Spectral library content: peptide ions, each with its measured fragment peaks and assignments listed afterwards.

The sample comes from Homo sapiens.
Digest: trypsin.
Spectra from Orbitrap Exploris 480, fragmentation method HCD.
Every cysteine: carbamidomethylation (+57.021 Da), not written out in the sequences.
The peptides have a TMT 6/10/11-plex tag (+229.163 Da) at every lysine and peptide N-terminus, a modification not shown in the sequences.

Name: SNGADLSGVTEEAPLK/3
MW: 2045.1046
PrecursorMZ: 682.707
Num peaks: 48
110.071 39
120.081 15
133.043 11
136.076 17
173.151 7
175.119 12
183.150 7
201.123 7 internal LS
203.103 9 internal TE-CO
227.835 6
228.131 6
230.170 100 cleaved tag
231.098 11 internal TE
248.180 39
273.212 5
293.711 12 y3^2+
301.208 16
343.256 6
376.275 72 y1
390.173 6
400.276 7
457.233 8
475.343 11
484.225 8
489.360 16 y2
509.297 13
519.817 10
559.306 15 b4
560.404 10
566.297 6
586.414 71 y3
614.341 12
636.366 7
648.859 12
657.447 19 y4
659.358 8
674.331 53 b5
787.424 18 b6
805.477 9
874.446 14 b7
913.456 9 b8-H2O
916.517 10
931.470 35 b8
1002.528 12
1030.548 10 b9
1088.293 6
1205.678 9
1208.638 8
Certainty: 0.99

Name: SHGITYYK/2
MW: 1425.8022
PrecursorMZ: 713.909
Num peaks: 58
110.071 19 imm H
134.751 5
137.231 5
162.471 5
173.150 5
175.118 7
176.160 10
186.152 6
188.160 8
195.087 6
196.697 6
200.957 5
230.170 100 cleaved tag
248.181 12
289.208 14 a1
317.200 24 b1
376.222 5
376.274 28 y1
393.237 5
427.278 6
429.663 6
454.261 14 b2
511.284 22 b3
539.337 26 y2
560.364 6
564.310 13
596.375 6 a4
597.374 7
621.311 15
621.805 12
624.370 11 b4
625.367 15
628.903 5
645.369 7
702.402 11 y3
703.394 12
705.405 8 precursor-NH3^2+
708.403 6
716.381 8
725.410 7 b5
726.418 9
803.455 20 y4
804.451 22
822.404 7
871.459 6
888.480 9 b6
889.487 10 b6 13C
917.533 9
973.549 9 y6
974.560 31
1105.154 7
1111.617 15
1198.633 9
1252.690 8
1269.687 14
1270.689 34
1272.688 28
1273.688 36
Certainty: 0.99